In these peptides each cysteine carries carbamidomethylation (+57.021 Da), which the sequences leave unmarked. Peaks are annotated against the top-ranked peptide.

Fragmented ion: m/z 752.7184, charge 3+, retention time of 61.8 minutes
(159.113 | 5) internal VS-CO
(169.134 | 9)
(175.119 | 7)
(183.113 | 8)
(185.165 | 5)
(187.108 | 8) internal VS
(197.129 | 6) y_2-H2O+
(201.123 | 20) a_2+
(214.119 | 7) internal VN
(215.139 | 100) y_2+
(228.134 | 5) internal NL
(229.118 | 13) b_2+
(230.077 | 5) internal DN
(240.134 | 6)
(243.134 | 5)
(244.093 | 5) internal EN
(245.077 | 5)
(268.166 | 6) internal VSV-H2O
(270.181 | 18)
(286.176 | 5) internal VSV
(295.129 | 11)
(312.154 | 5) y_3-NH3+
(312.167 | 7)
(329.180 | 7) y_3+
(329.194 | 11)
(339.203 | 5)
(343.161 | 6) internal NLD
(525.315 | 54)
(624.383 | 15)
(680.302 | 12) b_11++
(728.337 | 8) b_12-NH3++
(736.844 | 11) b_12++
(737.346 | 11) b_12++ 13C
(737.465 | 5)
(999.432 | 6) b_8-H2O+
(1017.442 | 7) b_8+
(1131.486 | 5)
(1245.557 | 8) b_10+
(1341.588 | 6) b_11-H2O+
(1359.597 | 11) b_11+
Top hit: EVFENHFNLDNLAVSVVNPV, 0.90
Modified residues: none
Formula: C102H154N26O32
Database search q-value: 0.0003
Protein match: Peptidase M16 domain protein (Cthe_0985, A3DE38)
Neutral mass: 2255.133 Da
Residues the ladder does not order: E1-V2, F3-N8, L9-D10, A13-V17, P19-V20
Probably co-isolated: GVLVGLTEIGEVHSYIIDENEIVPVPGR (4+), giving 175.12 -> y_1+, 270.18 -> b_3+, 329.19 -> y_3+, 525.32 -> y_5+, 624.38 -> y_6+, 737.47 -> y_7+

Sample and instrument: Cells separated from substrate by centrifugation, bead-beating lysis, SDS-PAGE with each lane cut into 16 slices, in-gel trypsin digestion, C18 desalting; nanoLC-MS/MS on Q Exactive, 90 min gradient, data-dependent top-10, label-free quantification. Experimental condition: organism: SEM1b microbial consortium (Ruminiclostridium thermocellum, Coprothermobacter proteolyticus, Methanothermobacter thermautotrophicus and others); material: cells from culture; medium: spruce cellulose medium; time: 23 h. Digestion enzyme: trypsin. Peptides were fragmented with HCD and the spectra were recorded on Q Exactive.